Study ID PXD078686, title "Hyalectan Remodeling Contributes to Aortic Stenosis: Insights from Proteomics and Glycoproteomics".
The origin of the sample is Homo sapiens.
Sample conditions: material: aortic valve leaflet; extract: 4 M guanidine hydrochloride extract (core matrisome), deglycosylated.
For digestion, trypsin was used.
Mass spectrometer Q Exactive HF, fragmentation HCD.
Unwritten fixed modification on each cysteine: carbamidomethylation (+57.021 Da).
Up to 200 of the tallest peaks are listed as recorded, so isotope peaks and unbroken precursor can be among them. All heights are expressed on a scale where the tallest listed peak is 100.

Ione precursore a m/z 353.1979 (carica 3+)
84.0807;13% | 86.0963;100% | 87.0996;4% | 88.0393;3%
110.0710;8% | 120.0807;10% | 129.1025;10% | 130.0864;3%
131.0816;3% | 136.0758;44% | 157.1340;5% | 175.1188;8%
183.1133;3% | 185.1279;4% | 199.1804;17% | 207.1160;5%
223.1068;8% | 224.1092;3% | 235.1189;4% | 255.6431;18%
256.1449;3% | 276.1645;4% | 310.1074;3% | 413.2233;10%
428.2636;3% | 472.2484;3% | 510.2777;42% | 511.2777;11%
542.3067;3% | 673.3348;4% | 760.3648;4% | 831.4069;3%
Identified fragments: y1 175.1188 | y2 276.1645 | y3 413.2233 | y3++ 207.1160 | y4 510.2777 | y4++ 255.6431 | y5 673.3348 | y6 760.3648 | y7 831.4069 | a2 199.1804 | int(LA-CO) 157.1340 | int(LA) 185.1279 | int(PH) 235.1189 | imm L/I 86.0963 | imm H 110.0710 | imm Y 136.0758 | imm L/I isotope 87.0996 | y4++ isotope 256.1449 | y4 isotope 511.2777
Suggested sequence: LLASYPHTR
Confidence in the match: confident
Mods: none
Calculated monoisotopic mass: 1056.5716 Da
Mass error: +0.2 ppm
Explained intensity: 81%
Protein's organism: Homo sapiens
Precursor neutral mass: 1056.572 Da
Residues the ladder does not order: none